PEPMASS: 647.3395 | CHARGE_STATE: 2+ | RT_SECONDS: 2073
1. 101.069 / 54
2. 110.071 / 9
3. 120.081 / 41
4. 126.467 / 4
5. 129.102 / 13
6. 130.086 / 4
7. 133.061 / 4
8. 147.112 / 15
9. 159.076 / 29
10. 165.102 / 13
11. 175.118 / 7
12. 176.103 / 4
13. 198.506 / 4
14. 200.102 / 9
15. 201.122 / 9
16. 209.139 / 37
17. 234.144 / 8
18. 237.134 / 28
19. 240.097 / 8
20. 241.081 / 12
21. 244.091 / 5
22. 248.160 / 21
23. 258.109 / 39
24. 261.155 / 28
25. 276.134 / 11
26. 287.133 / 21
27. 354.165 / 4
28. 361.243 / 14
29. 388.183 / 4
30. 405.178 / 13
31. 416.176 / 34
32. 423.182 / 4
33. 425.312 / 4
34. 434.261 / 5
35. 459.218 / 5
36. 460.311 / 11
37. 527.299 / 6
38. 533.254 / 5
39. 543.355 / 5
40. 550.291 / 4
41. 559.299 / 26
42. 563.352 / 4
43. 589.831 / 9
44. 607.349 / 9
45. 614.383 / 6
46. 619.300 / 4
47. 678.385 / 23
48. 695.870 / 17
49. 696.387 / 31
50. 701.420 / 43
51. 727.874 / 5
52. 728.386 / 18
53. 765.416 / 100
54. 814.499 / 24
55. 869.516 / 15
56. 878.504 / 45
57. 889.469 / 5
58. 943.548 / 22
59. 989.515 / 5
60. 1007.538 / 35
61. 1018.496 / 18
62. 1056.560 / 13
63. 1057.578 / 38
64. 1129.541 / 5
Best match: SAQEISAM(+15.99)VLTK - confident
Molecular formula: C54H96N14O20S; Theoretical neutral mass: 1292.6646 Da; Error: -0.1 ppm; Bonds covered: 10 of 11; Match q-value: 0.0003; Organism: Sordaria macrospora; Measured neutral mass: 1292.664 Da; Cleavage: one end was not made by the enzyme; Residues whose order the peaks leave open: S1-A2
Explained peaks:
* 129.102 = y1-H2O
* 130.086 = y1-NH3
* 147.112 = y1
* 159.076 = b2
* 248.160 = y2
* 287.133 = b3
* 361.243 = y3
* 388.183 = a4
* 405.178 = int SAM(+15.99)V
* 416.176 = b4
* 460.311 = y4
* 559.299 = y10-H2O^2
* 607.349 = y5
* 614.383 = y6-CH4SO
* 678.385 = y6
* 701.420 = y7-CH4SO
* 765.416 = y7
* 814.499 = y8-CH4SO
* 878.504 = y8
* 943.548 = y9-CH4SO
* 1007.538 = y9
* 1129.541 = b11-H2O

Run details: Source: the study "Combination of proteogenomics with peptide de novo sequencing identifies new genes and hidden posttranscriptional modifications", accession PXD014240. The sample was prepared from Sordaria macrospora. The sample: strain: R19027 (wild type); genotype: wild type; genome: PRJNA391581; material: mycelium; time: 7 days; medium: BMM liquid medium; method: trypsin digestion, pH 8. Proteins were subjected to digestion with trypsin.